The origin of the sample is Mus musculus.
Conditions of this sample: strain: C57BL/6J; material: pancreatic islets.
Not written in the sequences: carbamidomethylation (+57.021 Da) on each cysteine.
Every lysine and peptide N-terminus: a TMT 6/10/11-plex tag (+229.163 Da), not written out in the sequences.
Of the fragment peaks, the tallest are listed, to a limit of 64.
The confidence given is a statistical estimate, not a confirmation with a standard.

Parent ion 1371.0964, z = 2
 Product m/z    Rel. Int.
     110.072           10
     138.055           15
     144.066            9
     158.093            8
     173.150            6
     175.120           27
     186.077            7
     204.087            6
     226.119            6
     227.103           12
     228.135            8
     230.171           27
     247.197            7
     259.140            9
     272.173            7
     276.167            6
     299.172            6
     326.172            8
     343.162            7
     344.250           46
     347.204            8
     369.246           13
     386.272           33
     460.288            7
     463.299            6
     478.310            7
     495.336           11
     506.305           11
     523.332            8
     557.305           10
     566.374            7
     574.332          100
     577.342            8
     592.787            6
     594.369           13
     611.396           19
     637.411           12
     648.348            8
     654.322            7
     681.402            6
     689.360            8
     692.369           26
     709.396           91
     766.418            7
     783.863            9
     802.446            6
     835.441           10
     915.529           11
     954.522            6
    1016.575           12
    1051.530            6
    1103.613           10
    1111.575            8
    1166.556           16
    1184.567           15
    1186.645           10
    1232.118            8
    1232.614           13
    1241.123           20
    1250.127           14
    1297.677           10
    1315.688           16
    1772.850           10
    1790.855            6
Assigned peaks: y1 +R at 175.12; y2 +T at 276.17; y3 +A at 347.20; y4 +L at 460.29; y5 +N at 574.33; y6 +D at 689.36; y7 +L at 802.45; y8 +I at 915.53; y9 +T at 1016.58; b1 +R at 386.27; b2 +H at 523.33; b3 +A at 594.37; b4 +D at 709.40; b5 +G at 766.42; y1-NH3 at 158.09; y2-NH3 at 259.14; y5-NH3 at 557.31; y10-NH3 at 1166.56; b2-NH3 at 506.31; b3-NH3 at 577.34; b4-NH3 at 692.37; b6-H3PO4 at 835.44; b9-H3PO4 at 1184.57; a2 at 495.34; a3 at 566.37; a4 at 681.40; int NL at 228.14; int NLA at 299.17; int LDN at 343.16; immonium H at 110.07; tag ion at 230.17
Match: RHADGS[Phospho]FSDEM[Oxidation]S[Phospho]TILDNLATR
P(correct): 0.50
Next best: RHADGSFS[Phospho]DEM[Oxidation]S[Phospho]TILDNLATR 0.35; RHADGS[Phospho]FSDEM[Oxidation]ST[Phospho]ILDNLATR 0.05
Taxon: Mus musculus